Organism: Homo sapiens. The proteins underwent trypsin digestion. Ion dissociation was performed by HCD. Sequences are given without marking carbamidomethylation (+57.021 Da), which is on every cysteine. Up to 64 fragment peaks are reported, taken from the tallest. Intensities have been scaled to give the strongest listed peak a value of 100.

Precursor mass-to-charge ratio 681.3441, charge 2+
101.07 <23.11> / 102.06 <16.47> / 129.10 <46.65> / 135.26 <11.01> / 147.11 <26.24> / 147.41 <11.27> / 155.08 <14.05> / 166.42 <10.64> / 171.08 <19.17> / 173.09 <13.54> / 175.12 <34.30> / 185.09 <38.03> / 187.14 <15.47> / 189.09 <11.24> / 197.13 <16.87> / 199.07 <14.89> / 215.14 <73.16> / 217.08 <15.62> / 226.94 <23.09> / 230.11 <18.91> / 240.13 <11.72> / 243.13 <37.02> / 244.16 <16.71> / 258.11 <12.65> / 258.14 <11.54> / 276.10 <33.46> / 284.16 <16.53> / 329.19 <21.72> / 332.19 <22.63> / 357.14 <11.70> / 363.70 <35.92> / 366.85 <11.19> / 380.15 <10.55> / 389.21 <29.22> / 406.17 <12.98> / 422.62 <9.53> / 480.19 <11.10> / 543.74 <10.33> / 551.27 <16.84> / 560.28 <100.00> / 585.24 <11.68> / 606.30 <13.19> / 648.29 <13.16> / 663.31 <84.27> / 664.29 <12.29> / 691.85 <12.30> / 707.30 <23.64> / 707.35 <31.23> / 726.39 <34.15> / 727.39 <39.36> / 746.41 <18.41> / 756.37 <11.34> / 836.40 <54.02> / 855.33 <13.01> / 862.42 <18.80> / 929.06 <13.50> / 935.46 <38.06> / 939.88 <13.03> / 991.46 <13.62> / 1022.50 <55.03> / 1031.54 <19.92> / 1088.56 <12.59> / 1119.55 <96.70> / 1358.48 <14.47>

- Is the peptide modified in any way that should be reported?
  None to report.

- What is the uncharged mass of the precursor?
  1360.674 Da, where the mass equals 2 times (m/z − 1.00728).

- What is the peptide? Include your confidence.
  IEPSVETTTQEK
P(correct): 99%

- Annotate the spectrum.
  101.07 is imm Q, 102.06 is imm E, 129.10 is y1-H2O, 147.11 is y1, 215.14 is a2, 243.13 is b2, 258.14 is y2-H2O, 284.16 is internal PSV, 551.27 is y10-H2O^2+, 560.28 is y10^2+, 606.30 is y5, 707.35 is y6, 836.40 is y7, 935.46 is y8, 1022.50 is y9, 1119.55 is y10

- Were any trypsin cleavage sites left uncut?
  No missed cleavages.

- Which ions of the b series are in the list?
  b2.

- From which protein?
  Reticulon-1 (RTN1, Q16799), residues 288 to 299.